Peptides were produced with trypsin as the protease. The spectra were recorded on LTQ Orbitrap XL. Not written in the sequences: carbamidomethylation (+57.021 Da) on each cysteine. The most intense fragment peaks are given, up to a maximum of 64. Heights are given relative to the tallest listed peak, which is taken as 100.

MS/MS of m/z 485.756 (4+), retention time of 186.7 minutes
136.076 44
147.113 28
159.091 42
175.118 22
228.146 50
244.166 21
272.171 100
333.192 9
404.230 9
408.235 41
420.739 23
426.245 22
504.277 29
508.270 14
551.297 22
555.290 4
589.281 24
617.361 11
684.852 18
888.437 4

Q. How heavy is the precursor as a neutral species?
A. M = (m/z − 1.00728) × 4 = 1938.995 Da.

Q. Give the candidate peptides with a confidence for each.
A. RAPTEQEIHDLVFAWK 0.99

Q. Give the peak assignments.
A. 228.15 -> b2, 159.09 -> W immonium, 408.24 -> b4-H2O, 147.11 -> y1, 589.28 -> b10++, 551.30 -> y4, 426.25 -> b4, 684.85 -> y11-NH3++, 508.27 -> y8++, 404.23 -> y3, 333.19 -> y2, 555.29 -> b5, 888.44 -> b15-H2O++